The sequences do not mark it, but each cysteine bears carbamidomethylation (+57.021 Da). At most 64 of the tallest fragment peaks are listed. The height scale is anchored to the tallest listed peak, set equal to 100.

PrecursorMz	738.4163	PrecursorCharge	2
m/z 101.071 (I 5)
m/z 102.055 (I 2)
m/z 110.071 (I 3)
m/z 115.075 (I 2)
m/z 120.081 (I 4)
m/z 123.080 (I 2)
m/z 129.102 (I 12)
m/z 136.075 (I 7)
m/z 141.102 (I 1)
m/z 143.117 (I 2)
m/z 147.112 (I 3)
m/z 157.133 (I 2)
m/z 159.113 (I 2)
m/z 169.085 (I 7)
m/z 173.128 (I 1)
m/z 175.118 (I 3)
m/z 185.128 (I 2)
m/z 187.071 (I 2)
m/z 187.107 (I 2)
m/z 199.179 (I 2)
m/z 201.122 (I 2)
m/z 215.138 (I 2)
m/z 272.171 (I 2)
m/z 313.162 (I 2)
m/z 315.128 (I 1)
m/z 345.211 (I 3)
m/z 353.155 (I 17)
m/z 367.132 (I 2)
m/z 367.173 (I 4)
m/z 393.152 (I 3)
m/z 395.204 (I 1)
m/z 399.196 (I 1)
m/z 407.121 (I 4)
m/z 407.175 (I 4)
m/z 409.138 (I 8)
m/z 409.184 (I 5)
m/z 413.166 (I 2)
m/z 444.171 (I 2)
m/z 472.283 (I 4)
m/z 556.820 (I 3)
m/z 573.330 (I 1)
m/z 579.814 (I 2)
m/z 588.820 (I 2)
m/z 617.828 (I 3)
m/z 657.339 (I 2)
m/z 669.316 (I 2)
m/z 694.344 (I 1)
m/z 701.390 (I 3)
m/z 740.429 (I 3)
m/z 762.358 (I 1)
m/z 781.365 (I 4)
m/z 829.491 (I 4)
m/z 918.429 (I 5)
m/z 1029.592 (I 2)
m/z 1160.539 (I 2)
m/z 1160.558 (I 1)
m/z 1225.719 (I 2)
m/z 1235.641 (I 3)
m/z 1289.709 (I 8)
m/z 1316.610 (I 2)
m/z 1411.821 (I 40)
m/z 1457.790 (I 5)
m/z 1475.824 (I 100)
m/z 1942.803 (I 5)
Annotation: 101.071 [Imm-Q], 159.113 [a2], 175.118 [y1], 187.107 [b2], 472.283 [y4], 556.820 [y10-CH4SO^2+], 573.330 [y5], 579.814 [y10-H2O^2+], 588.820 [y10^2+], 701.390 [y6], 829.491 [y7], 1029.592 [y9], 1225.719 [y11-CH4SO], 1289.709 [y11]
Putative peptide: SVLM[+15.9949]SLKQTPLSR - highly likely
Explained intensity: 13%
Bond coverage: 8 of 12
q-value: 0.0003
Measured neutral mass: 1474.818 Da

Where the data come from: Organisms in this study: Homo sapiens and Mus musculus. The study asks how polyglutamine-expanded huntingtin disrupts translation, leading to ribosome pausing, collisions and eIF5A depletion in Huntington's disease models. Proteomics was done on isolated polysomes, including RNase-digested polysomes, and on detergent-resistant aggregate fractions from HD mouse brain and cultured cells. Cleaved with trypsin. Note that fragments of known charge are reported as if singly charged.